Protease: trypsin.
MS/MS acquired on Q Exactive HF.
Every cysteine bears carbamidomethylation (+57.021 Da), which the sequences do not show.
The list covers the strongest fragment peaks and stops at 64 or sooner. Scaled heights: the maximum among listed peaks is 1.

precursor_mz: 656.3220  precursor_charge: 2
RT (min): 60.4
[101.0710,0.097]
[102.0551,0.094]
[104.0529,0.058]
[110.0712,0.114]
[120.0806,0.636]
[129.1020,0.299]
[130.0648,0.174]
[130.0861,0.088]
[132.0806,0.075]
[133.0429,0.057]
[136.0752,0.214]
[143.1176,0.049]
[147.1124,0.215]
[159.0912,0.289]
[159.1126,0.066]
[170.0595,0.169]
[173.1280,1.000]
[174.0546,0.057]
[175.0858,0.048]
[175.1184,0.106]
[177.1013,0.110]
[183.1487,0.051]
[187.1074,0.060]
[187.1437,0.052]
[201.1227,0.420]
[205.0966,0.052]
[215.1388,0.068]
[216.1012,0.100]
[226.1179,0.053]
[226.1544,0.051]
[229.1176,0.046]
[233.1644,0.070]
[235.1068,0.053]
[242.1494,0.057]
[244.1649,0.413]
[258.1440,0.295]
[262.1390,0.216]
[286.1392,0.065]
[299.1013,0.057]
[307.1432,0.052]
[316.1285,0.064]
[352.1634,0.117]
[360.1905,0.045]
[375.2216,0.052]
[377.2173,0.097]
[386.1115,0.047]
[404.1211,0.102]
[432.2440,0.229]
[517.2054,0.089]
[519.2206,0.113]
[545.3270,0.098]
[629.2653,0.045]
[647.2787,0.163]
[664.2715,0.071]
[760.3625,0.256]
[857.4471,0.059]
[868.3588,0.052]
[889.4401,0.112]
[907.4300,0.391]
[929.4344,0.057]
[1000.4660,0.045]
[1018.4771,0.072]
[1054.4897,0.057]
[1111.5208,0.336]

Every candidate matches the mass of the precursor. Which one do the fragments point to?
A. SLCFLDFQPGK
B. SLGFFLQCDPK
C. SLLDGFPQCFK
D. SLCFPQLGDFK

SLGFFLQCDPK, choice B. Match counts for b and y ions: 3 for A, 10 for B, 4 for C and 4 for D.

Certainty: 0.99
Peak annotations: {"147.1124": "y1 +K", "244.1649": "y2 +P", "519.2206": "y4 +CD", "647.2787": "y5 +Q", "760.3625": "y6 +L", "907.4300": "y7 +F", "1054.4897": "y8 +F", "1111.5208": "y9 +G", "201.1227": "b2 +SL", "258.1440": "b3 +G", "129.1020": "y1-H2O", "130.0861": "y1-NH3", "226.1544": "y2-H2O", "629.2653": "y5-H2O", "173.1280": "a2", "177.1013": "GF-CO internal", "205.0966": "GF internal", "242.1494": "LQ internal", "352.1634": "GFF internal", "404.1211": "QCD internal", "517.2054": "LQCD internal", "101.0710": "Imm-Q", "120.0806": "Imm-F", "133.0429": "Imm-C(cam)"}